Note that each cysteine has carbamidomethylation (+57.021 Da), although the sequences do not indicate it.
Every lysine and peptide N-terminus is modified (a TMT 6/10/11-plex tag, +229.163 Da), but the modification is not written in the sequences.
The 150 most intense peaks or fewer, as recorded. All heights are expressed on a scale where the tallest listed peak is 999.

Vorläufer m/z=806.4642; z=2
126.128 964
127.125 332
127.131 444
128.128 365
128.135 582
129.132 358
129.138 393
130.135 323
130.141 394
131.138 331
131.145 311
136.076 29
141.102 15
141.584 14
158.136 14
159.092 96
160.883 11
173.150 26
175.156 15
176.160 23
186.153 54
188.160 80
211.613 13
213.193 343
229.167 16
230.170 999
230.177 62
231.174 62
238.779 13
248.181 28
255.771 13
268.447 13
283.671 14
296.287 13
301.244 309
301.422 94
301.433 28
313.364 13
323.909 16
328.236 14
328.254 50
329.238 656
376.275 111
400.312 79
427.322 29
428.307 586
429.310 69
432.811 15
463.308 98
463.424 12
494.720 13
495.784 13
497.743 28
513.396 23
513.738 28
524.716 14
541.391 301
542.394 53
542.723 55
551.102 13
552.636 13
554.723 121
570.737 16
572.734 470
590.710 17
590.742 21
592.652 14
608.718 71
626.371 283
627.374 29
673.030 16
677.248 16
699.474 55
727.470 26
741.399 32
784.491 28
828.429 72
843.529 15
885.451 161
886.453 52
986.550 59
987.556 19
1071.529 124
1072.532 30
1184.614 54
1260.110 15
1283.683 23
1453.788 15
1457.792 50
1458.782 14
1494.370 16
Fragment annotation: [(230.170, "tag ion"), (126.128, "reporter"), (329.238, "b1"), (428.307, "b2"), (128.135, "reporter"), (127.131, "reporter"), (130.141, "reporter"), (129.138, "reporter"), (128.128, "reporter"), (129.132, "reporter"), (127.125, "reporter"), (131.138, "reporter"), (130.135, "reporter"), (131.145, "reporter"), (301.244, "a1"), (541.391, "b3"), (626.371, "y3"), (885.451, "y6"), (1071.529, "y7"), (376.275, "y1"), (463.308, "y2"), (159.092, "imm. W"), (400.312, "a2"), (828.429, "y5"), (429.310, "b2 13C"), (231.174, "tag ion 13C"), (986.550, "b7"), (699.474, "a4"), (1184.614, "y8"), (542.394, "b3 13C"), (886.453, "y6 13C"), (741.399, "y4"), (1072.532, "y7 13C"), (136.076, "imm. Y"), (627.374, "y3 13C"), (784.491, "b5"), (727.470, "b4"), (513.396, "a3"), (1283.683, "y9"), (987.556, "b7 13C")]
Candidate: VVLWGSDYSK
Reliability: confident
Next best: none found
Modifications: only the fixed ones; Monoisotopic mass: 1610.9074 Da; Precursor mass error: +4.0 ppm; Cleavages seen: 9 of 9; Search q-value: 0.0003; From protein: Echinoderm microtubule-associated protein-like 2 (Eml2, Q7TNG5); Taxon: Mus musculus; Measured neutral mass: 1610.914 Da

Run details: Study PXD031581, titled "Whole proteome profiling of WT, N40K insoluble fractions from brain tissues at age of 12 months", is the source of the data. The sample was sourced from Mus musculus. The sample: run type: fraction series; material: hippocampus; time: 12 months of age; extract: RIPA-insoluble fraction (8 M urea, 2% SDS); tmt mix: wild type and N40K transgenic; fraction: 34. The protease used was trypsin. The spectra come from Q Exactive HF, and fragmentation was by HCD.